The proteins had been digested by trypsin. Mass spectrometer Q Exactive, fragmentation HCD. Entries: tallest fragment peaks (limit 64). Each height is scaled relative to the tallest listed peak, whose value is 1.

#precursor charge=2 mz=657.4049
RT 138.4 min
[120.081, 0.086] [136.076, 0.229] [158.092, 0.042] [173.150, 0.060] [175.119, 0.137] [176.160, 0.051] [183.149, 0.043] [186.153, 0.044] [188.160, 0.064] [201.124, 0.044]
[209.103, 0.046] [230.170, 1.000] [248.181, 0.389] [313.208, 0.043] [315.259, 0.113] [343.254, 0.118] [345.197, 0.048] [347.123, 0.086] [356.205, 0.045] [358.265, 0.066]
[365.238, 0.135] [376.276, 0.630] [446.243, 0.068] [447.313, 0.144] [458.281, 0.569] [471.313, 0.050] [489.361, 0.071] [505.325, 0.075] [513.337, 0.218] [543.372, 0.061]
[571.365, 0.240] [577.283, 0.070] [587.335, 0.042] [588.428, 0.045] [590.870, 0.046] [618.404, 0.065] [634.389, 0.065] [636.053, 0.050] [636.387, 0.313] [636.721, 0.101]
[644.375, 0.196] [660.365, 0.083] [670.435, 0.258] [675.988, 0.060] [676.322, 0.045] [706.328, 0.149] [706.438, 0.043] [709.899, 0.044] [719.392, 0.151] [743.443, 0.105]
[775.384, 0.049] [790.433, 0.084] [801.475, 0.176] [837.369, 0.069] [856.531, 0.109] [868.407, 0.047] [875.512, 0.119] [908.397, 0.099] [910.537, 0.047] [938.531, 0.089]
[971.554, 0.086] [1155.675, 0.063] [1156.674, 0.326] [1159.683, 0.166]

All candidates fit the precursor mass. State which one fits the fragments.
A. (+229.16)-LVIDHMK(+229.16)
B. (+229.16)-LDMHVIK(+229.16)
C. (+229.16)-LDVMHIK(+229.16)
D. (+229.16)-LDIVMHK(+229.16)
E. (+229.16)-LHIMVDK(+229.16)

Final answer: D, (+229.16)-LDIVMHK(+229.16).

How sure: very strong, 99%
Peaks accounted for: 230.17 [whole tag]; 315.26 [a1]; 343.25 [b1]; 358.27 [y1-H2O]; 376.28 [y1]; 458.28 [b2]; 513.34 [y2]; 543.37 [a3]; 571.37 [b3]; 644.38 [y3]; 670.44 [b4]; 743.44 [y4]; 801.48 [b5]; 856.53 [y5]; 910.54 [a6]; 938.53 [b6]; 971.55 [y6]